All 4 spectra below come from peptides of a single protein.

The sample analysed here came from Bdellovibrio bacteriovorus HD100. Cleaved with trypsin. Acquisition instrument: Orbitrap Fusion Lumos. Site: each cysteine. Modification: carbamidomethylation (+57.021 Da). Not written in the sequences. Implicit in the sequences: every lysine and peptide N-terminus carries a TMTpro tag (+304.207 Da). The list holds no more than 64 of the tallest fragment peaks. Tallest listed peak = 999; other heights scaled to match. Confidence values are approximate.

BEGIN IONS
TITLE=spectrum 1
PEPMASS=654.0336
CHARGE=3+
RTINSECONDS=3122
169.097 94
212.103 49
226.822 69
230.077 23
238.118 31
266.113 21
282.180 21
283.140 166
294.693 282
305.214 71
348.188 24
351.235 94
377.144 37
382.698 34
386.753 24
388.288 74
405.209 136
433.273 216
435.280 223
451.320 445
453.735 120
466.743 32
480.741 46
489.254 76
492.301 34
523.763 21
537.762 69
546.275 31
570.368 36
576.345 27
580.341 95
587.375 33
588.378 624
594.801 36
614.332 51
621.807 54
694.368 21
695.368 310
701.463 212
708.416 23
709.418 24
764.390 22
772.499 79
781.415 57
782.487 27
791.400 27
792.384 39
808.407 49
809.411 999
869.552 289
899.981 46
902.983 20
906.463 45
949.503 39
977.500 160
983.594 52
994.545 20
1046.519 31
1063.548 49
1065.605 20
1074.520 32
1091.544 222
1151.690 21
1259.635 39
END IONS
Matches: {"QFDNPANPAIHK": 0.99}
Matched peaks:
int PA	169.10
int NP	212.10
int DN	230.08
int PAI	282.18
int NPA	283.14
y2 2+	294.69
cleaved tag	305.21
y3 2+	351.24
int FDN	377.14
y4 2+	386.75
b1	433.27
y5 2+	435.28
y1	451.32
y6 2+	492.30
y2-H2O	570.37
y8 2+	576.35
b2	580.34
y2	588.38
b3	695.37
y3	701.46
y4	772.50
a4	781.42
b4-H2O	791.40
b4-NH3	792.38
b4	809.41
y5	869.55
b5	906.46
a6	949.50
b6	977.50
y6	983.59
a7	1063.55
b7-NH3	1074.52
b7	1091.54
y8	1151.69
b9	1259.64

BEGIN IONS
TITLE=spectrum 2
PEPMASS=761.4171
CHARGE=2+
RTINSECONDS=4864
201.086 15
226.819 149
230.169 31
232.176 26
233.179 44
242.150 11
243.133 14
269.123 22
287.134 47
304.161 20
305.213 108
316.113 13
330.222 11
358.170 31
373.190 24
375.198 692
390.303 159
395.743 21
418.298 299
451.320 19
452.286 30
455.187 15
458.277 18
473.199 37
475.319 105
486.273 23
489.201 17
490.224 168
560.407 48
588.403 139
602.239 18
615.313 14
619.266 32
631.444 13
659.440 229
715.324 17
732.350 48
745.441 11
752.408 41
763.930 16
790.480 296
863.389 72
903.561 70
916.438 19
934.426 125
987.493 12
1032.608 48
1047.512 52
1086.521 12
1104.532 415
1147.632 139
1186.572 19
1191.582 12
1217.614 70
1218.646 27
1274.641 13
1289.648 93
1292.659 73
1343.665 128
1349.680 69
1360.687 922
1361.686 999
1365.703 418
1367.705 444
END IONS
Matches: {"IGLAMIEDAER": 0.99}
Matched peaks:
int AE	201.09
int GLA	242.15
int IE	243.13
y2-NH3	287.13
y2	304.16
cleaved tag	305.21
int EDA	316.11
y3-NH3	358.17
int GLAM	373.19
y3	375.20
a1	390.30
b1	418.30
y4-NH3	473.20
b2	475.32
int MIED	489.20
y4	490.22
a3	560.41
b3	588.40
y5-NH3	602.24
y5	619.27
a4	631.44
b4	659.44
y6-NH3	715.32
y6	732.35
p-H2O 2+	752.41
b5	790.48
y7	863.39
b6	903.56
y8	934.43
b7	1032.61
y9	1047.51
y10-H2O	1086.52
y10	1104.53
b8	1147.63

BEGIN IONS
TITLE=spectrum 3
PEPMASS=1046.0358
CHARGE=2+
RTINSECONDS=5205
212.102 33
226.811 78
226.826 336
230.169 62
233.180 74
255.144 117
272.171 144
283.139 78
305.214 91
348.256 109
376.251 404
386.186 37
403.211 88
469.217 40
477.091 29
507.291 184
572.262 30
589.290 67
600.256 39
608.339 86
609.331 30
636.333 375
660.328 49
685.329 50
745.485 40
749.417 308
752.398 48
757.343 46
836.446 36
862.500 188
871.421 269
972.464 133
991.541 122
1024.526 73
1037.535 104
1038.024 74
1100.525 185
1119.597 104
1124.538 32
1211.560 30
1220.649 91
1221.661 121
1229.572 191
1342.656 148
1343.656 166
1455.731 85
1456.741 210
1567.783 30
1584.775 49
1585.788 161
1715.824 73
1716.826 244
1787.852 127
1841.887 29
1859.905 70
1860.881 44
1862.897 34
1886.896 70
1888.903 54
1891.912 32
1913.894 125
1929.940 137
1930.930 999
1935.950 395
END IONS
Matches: {"AMELLEQTPNAWMPR": 0.99}
Matched peaks:
int PN	212.10
y2-NH3	255.14
y2	272.17
int PNA	283.14
cleaved tag	305.21
a1	348.26
b1	376.25
y3-NH3	386.19
y3	403.21
int PNAW	469.22
b2	507.29
y4-NH3	572.26
y4	589.29
int PNAWM	600.26
a3	608.34
b3	636.33
y5	660.33
b4	749.42
y6-NH3	757.34
b5	862.50
y7	871.42
y8	972.46
b6	991.54
y9	1100.53
b7	1119.60
y10-H2O	1211.56
b8	1220.65
b8 isotope	1221.66
y10	1229.57
y11	1342.66
y11 isotope	1343.66
y12	1455.73
y13	1584.78
y14	1715.82

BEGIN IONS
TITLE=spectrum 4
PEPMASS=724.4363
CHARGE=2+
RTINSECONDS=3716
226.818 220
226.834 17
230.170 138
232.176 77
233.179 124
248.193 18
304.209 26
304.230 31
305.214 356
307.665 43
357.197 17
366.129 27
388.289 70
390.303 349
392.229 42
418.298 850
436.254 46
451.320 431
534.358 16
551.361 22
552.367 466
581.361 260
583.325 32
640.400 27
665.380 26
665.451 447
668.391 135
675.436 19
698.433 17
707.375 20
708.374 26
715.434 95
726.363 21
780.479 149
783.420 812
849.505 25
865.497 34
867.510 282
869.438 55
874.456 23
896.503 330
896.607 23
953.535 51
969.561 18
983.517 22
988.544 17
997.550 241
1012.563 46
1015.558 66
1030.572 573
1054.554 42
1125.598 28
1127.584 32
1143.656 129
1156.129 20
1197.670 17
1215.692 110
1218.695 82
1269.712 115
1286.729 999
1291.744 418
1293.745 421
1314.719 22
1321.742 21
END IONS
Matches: {"IYSDITK": 0.99}
Matched peaks:
cleaved tag	305.21
int YSD	366.13
a1	390.30
b1	418.30
y1	451.32
y2-H2O	534.36
y2	552.37
b2	581.36
a3	640.40
y3	665.45
b3	668.39
p-H2O 2+	715.43
y4	780.48
b4	783.42
y5-H2O	849.51
y5	867.51
b5	896.50
a6	969.56
b6	997.55
y6-H2O	1012.56
y6	1030.57

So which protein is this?
cysteine synthase (Bd1710, Q6MMC6).

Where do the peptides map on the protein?
IYSDITK (3-9), IGLAMIEDAER (47-57), AMELLEQTPNAWMPR (129-143), QFDNPANPAIHK (144-155).

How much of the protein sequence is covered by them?
Together they cover 45 out of 329 residues (14%).